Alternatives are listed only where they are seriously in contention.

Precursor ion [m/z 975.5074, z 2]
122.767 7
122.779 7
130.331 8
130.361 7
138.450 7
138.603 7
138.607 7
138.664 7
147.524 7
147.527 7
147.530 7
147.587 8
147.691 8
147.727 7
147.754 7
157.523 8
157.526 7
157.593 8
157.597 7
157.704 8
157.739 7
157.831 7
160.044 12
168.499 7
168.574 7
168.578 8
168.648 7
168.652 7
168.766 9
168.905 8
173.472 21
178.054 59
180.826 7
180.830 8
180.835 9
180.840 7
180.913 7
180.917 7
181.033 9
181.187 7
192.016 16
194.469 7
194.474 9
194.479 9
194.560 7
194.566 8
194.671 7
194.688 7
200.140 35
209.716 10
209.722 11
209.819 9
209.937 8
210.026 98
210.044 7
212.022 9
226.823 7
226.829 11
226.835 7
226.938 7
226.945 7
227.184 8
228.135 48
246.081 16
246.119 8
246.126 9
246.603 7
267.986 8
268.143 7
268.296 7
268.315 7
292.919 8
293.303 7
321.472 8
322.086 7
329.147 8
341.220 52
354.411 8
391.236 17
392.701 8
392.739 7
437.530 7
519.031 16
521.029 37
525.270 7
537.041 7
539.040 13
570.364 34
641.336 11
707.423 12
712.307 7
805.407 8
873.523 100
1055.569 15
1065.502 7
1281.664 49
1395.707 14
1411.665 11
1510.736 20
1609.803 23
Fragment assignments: y5 (570.364), y6 +H (707.423), y9 +GYQ (1055.569), y11 +PE (1281.664), y11++ (641.336), y12 +N (1395.707), y13 +D (1510.736), y14 +V (1609.803), y14++ (805.407), b2 +NL (228.135), b3 +I (341.220), a2 (200.140), int VDN (329.147), int PEGYQH (712.307)
Peptide candidates:
1. NLIVDNPEGYQHPNVLK | 0.99
Molecular formula: C87H136N24O27
Error: -0.2 ppm
Matched intensity: 26%
Neutral mass: 1949.000 Da

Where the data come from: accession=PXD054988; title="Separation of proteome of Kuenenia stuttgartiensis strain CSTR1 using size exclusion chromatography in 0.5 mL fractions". The sample was sourced from Candidatus Kuenenia stuttgartensis. Conditions of this sample: run type: fraction series; strain: CSTR1; material: cell extract; extract: size exclusion fraction F4 (0.5 mL); fraction: F4. Digested with trypsin. Peptides were fragmented with HCD and the spectra were recorded on Orbitrap Fusion.